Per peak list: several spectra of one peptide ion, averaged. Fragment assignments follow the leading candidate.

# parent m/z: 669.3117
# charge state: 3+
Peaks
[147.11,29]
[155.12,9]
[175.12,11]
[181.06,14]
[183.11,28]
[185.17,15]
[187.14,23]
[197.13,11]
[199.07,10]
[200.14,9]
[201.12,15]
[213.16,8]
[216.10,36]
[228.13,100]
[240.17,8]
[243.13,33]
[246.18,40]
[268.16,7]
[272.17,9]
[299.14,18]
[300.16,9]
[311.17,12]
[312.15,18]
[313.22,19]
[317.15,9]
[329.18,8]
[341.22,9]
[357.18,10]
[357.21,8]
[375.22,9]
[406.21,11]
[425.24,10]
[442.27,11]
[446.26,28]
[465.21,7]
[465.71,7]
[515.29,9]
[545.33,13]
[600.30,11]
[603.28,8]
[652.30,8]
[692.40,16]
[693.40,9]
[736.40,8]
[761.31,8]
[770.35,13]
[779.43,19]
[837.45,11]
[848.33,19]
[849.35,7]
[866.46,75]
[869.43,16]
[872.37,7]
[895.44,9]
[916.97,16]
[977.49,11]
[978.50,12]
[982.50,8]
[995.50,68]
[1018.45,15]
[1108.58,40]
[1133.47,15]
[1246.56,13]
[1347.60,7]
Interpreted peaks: 147.11 [y_1 +K]; 246.18 [y_2 +V]; 216.10 [b_2 +SQ]; 317.15 [b_3 +T]; 199.07 [b_2-17]; 299.14 [b_3-18]; 872.37 [b_16-17^2]
Match: SQTIDLTLDGLSC[Carboxymethyl]GHC[Carboxymethyl]VK
Posterior probability: 90%
Runners-up: none
PTMs: carboxymethylation on C13 and carboxymethylation on C16 | Intensity explained: 14% | Cleavages seen: 4 of 17 | From protein: Copper-exporting P-type ATPase (copA, Q59385) | Position in protein: 2-19

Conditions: Sampled organism(s): Escherichia coli. For these spectra the fragmentation method was HCD.